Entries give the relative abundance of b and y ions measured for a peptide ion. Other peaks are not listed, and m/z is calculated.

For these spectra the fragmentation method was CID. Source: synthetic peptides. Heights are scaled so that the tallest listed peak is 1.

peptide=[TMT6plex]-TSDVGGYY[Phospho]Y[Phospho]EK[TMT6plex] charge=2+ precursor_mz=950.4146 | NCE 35
331.218 0.100 = b1;
376.276 0.300 = y1;
418.250 0.080 = b2;
505.318 0.040 = y2;
533.277 1.000 = b3;
577.724 0.020 = y5++;
606.235 0.010 = y6++;
632.345 0.500 = b4;
634.746 0.040 = y7++;
689.367 0.300 = b5;
746.388 0.070 = b6;
748.348 0.070 = y3;
785.309 0.020 = y10++;
909.452 0.340 = b7;
991.378 0.110 = y4;
1152.481 0.040 = b8;
1154.441 0.100 = y5;
1211.462 0.300 = y6;
1268.484 0.670 = y7;
1367.552 0.670 = y8;
1395.511 0.040 = b9;
1482.579 0.060 = y9;
1524.553 0.120 = b10;
1569.611 0.090 = y10

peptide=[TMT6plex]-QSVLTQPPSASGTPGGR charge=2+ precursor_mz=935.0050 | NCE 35
358.229 0.070 = b1;
386.215 0.040 = y4;
445.261 0.100 = b2;
544.329 0.180 = b3;
631.316 0.050 = y7;
657.413 0.200 = b4;
702.353 0.020 = y8;
758.461 0.160 = b5;
789.385 0.030 = y9;
886.438 0.600 = y10;
983.490 1.000 = y11;
1111.549 0.090 = y12;
1212.597 0.190 = y13;
1238.694 0.020 = b10;
1325.681 0.170 = y14;
1424.749 0.040 = y15;
1483.795 0.030 = b13;
1511.781 0.080 = y16;
1694.891 0.010 = b16

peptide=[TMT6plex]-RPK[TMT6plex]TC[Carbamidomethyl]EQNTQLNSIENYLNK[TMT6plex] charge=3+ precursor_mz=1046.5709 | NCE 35
376.276 0.206 = y1;
386.271 0.127 = b1;
471.318 0.016 = b4++;
490.319 0.254 = y2;
603.403 0.365 = y3;
615.855 0.254 = b6++;
679.884 0.079 = b7++;
736.906 0.159 = b8++;
766.466 0.333 = y4;
782.930 0.032 = y11++;
787.430 0.159 = b9++;
833.454 0.032 = y12++;
840.582 0.063 = b3;
851.459 0.635 = b10++;
880.509 0.571 = y5;
890.476 0.048 = y13++;
908.001 0.762 = b11++;
941.630 0.032 = b4;
954.505 0.032 = y14++;
965.022 0.984 = b12++;
1008.538 0.746 = b13++;
1009.552 1.000 = y6;
1019.026 0.381 = y15++;
1065.081 0.190 = b14++;
1099.042 0.016 = y16++;
1122.636 0.381 = y7;
1129.602 0.889 = b15++;
1186.623 0.524 = b16++;
1209.668 0.476 = y8;
1230.703 0.063 = b6;
1268.155 0.683 = b17++;
1323.711 0.556 = y9;
1324.697 0.667 = b18++;
1328.194 0.016 = y18++;
1358.761 0.095 = b7;
1376.721 0.365 = y19++;
1381.718 0.222 = b19++;
1436.795 0.317 = y10;
1472.804 0.079 = b8;
1564.853 0.079 = y11;
1573.852 0.048 = b9;
1665.901 0.063 = y12;
1701.911 0.079 = b10;
1814.995 0.048 = b11;
1908.002 0.048 = y14;
1929.038 0.032 = b12

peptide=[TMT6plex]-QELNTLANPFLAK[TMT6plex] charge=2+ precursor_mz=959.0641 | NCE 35
358.229 0.130 = b1;
376.276 0.240 = y1;
447.313 0.280 = y2;
459.784 0.050 = y6++;
487.271 0.270 = b2;
560.397 0.170 = y3;
600.355 0.180 = b3;
707.465 0.060 = y4;
714.398 0.260 = b4;
715.932 0.060 = y11++;
804.518 1.000 = y5;
815.446 0.280 = b5;
918.561 0.450 = y6;
928.530 0.460 = b6;
989.598 0.430 = y7;
999.567 0.490 = b7;
1102.682 0.210 = y8;
1113.610 0.820 = b8;
1203.730 0.170 = y9;
1210.663 0.020 = b9;
1317.773 0.240 = y10;
1357.731 0.120 = b10;
1430.857 0.180 = y11;
1470.815 0.180 = b11;
1541.853 0.180 = b12;
1559.899 0.160 = y12

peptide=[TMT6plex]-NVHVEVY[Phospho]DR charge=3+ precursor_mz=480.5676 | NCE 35
175.119 0.140 = y1;
290.674 1.000 = b3++;
316.626 0.020 = y4++;
340.208 0.380 = b4++;
344.213 0.090 = b1;
381.147 0.010 = y5++;
404.729 0.520 = b5++;
430.681 0.250 = y6++;
443.282 0.460 = b2;
454.264 0.340 = b6++;
499.211 0.060 = y7++;
533.176 0.170 = y3;
548.745 0.020 = y8++;
575.778 0.030 = b7++;
580.340 0.530 = b3;
632.244 0.430 = y4;
633.292 0.810 = b8++;
679.409 0.030 = b4;
761.287 0.100 = y5;
808.451 0.010 = b5;
860.355 0.170 = y6

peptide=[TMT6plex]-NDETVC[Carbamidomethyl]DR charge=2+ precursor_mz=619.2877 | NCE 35
175.119 0.071 = y1;
290.146 0.051 = y2;
344.213 0.112 = b1;
390.171 0.031 = y6++;
450.177 0.061 = y3;
459.240 1.000 = b2;
549.245 0.082 = y4;
588.283 0.367 = b3;
650.293 0.347 = y5;
689.330 0.255 = b4;
779.335 0.725 = y6;
788.399 0.428 = b5;
894.362 0.143 = y7;
948.429 0.143 = b6;
1063.456 0.939 = b7

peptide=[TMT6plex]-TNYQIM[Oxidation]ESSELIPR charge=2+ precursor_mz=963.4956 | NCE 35
498.340 0.500 = y4;
736.383 0.500 = b4;
801.446 1.000 = y7;
849.467 1.000 = b5;
930.489 1.000 = y8

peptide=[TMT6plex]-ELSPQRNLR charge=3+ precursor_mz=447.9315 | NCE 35
175.119 0.360 = y1;
201.627 0.030 = y3++;
279.677 0.040 = y4++;
288.203 0.080 = y2;
343.706 0.030 = y5++;
359.213 0.330 = b1;
402.246 0.250 = y3;
435.749 0.350 = y7++;
470.774 0.180 = b6++;
472.297 0.390 = b2;
492.291 0.400 = y8++;
527.796 0.590 = b7++;
558.347 0.100 = y4;
559.329 0.750 = b3;
584.338 1.000 = b8++;
783.458 0.010 = y6;
784.440 0.050 = b5

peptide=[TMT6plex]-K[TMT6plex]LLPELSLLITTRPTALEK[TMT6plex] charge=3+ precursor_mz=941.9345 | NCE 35
345.223 0.056 = y4++;
376.276 0.389 = y1;
407.302 0.056 = b3++;
455.828 0.083 = b4++;
505.318 0.111 = y2;
520.349 0.139 = b5++;
522.324 0.028 = y7++;
576.891 0.139 = b6++;
587.428 0.417 = b1;
618.402 0.167 = y3;
620.407 0.389 = b7++;
623.372 0.056 = y9++;
676.950 0.583 = b8++;
679.914 0.083 = y10++;
689.440 0.139 = y4;
700.512 0.250 = b2;
733.492 0.500 = b9++;
736.456 0.056 = y11++;
790.487 0.333 = y5;
792.998 0.139 = y12++;
813.596 0.500 = b3;
836.514 0.139 = y13++;
840.557 0.222 = b11++;
887.540 1.000 = y6;
891.081 0.361 = b12++;
893.056 0.639 = y14++;
910.649 0.611 = b4;
957.577 0.056 = y15++;
969.132 0.333 = b13++;
1006.104 0.972 = y16++;
1039.692 0.250 = b5;
1043.641 0.111 = y7;
1062.646 0.417 = y17++;
1068.182 0.028 = b15++;
1103.701 0.056 = b16++;
1119.188 0.333 = y18++;
1144.689 0.111 = y8;
1152.776 0.083 = b6;
1160.243 0.194 = b17++;
1224.764 0.917 = b18++;
1239.808 0.139 = b7;
1245.736 0.083 = y9;
1352.892 0.056 = b8;
1358.820 0.083 = y10;
1465.976 0.083 = b9;
1471.905 0.083 = y11;
1579.060 0.083 = b10;
1672.021 0.056 = y13

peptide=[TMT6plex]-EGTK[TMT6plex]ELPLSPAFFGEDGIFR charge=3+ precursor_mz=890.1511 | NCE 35
322.187 0.010 = y2;
359.213 0.062 = b1;
416.234 0.031 = b2;
435.271 0.021 = y3;
437.774 0.094 = b4++;
492.293 0.583 = y4;
502.295 0.823 = b5++;
517.282 0.021 = b3;
544.264 0.021 = y9++;
558.837 0.854 = b6++;
607.320 0.448 = y5;
628.309 0.083 = y11++;
663.905 0.729 = b8++;
671.825 0.021 = y12++;
707.421 1.000 = b9++;
728.367 0.010 = y13++;
736.362 0.042 = y6;
755.948 0.052 = b10++;
776.893 0.062 = y14++;
791.466 0.375 = b11++;
793.384 0.260 = y7;
833.435 0.021 = y15++;
865.000 0.260 = b12++;
874.540 0.031 = b4;
938.535 0.135 = b13++;
940.452 0.302 = y8;
967.045 0.021 = b14++;
1003.582 0.188 = b5;
1031.567 0.125 = b15++;
1076.586 0.031 = y17++;
1087.521 0.240 = y9;
1089.080 0.448 = b16++;
1116.667 0.354 = b6;
1117.591 0.281 = b17++;
1127.109 0.010 = y18++;
1155.620 0.167 = y19++;
1158.558 0.115 = y10;
1174.133 0.042 = b18++;
1213.719 0.010 = b7;
1247.667 0.115 = b19++;
1255.611 0.906 = y11;
1326.803 0.104 = b8;
1342.643 0.271 = y12;
1413.835 0.115 = b9;
1455.727 0.052 = y13;
1552.779 0.365 = y14;
1665.864 0.042 = y15